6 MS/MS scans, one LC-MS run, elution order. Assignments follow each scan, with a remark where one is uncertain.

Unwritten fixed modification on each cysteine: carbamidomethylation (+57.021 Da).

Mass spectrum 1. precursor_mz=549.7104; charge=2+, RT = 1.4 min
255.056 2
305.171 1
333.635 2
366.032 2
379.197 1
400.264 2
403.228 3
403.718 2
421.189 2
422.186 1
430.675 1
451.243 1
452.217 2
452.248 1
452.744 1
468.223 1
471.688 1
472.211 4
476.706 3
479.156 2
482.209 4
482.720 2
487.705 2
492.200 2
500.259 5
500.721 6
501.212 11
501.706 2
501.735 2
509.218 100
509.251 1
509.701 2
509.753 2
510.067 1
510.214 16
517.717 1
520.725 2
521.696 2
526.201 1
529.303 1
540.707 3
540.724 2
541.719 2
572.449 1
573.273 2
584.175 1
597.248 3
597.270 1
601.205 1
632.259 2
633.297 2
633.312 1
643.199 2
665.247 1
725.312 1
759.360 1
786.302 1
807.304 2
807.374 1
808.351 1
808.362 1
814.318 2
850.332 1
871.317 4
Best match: GDS(ph)DDEKPR - 55%
What each peak is: [(400.264, "y3"), (472.211, "y8-H3PO4++"), (500.721, "precursor-H3PO4++"), (529.303, "y4"), (540.707, "precursor-H2O++"), (759.360, "y6")]

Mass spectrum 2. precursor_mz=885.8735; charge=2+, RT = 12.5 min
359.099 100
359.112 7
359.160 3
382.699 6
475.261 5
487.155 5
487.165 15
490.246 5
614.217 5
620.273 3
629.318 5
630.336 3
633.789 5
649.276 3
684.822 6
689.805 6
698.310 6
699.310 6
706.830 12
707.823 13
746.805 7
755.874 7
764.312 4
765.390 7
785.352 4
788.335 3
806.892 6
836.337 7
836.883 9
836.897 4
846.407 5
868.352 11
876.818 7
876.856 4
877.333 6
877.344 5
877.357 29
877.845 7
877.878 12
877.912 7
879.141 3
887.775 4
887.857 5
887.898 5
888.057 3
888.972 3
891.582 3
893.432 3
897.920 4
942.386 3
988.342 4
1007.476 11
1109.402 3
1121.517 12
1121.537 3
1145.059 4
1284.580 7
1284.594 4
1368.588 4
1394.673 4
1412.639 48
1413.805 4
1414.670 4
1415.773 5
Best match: no reliable match

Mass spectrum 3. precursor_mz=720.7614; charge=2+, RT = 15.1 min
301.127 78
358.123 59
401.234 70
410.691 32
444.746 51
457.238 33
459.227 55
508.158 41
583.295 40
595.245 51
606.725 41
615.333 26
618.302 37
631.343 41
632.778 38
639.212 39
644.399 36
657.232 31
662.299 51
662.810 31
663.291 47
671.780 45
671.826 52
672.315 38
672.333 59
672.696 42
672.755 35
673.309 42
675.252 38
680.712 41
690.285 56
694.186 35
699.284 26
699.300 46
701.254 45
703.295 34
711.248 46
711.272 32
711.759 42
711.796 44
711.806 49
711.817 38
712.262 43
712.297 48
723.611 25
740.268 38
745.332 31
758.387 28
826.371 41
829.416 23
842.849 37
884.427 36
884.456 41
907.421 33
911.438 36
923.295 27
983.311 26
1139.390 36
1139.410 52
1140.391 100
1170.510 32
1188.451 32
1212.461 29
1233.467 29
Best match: no confident match

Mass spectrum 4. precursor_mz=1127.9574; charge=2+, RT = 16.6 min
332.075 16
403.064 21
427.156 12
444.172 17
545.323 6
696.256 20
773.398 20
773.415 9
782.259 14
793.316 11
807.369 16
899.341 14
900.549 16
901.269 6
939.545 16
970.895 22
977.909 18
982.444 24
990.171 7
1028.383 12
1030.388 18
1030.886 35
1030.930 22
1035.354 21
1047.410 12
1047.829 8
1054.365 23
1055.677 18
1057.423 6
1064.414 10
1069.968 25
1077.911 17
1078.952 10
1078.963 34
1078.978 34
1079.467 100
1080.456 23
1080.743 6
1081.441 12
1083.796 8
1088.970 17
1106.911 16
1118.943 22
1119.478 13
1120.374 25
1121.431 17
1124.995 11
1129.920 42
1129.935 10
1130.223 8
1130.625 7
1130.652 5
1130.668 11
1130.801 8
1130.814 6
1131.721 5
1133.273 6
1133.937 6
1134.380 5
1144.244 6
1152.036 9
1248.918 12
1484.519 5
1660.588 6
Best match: unassigned

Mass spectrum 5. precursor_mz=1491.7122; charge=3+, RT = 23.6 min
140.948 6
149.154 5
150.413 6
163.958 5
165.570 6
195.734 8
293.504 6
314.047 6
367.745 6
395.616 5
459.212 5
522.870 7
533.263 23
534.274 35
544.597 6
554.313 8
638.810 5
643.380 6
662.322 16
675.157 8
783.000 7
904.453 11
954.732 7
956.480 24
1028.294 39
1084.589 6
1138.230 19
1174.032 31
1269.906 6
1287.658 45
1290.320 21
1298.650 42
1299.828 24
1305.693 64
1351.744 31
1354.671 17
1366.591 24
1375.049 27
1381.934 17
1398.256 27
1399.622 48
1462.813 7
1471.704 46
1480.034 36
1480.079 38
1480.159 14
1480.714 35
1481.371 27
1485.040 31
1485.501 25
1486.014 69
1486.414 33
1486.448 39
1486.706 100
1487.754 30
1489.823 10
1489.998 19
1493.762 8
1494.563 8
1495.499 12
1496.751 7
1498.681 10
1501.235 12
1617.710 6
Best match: unassigned

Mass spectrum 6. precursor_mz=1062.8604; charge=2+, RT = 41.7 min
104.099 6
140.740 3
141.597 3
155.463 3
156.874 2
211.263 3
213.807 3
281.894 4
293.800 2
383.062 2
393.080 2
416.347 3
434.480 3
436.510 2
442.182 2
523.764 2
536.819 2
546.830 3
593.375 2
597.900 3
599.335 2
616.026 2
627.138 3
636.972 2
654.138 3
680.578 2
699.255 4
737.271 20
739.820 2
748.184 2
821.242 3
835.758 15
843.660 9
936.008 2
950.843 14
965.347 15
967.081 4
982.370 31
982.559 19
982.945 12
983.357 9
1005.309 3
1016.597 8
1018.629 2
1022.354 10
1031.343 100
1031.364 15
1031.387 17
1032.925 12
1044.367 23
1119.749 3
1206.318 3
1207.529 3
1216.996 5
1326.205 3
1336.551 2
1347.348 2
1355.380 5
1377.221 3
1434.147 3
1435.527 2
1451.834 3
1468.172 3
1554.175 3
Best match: none found

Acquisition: The sample under study is from Homo sapiens. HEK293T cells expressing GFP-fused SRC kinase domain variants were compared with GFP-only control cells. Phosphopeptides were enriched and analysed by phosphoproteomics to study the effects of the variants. Proteolytic enzyme: trypsin.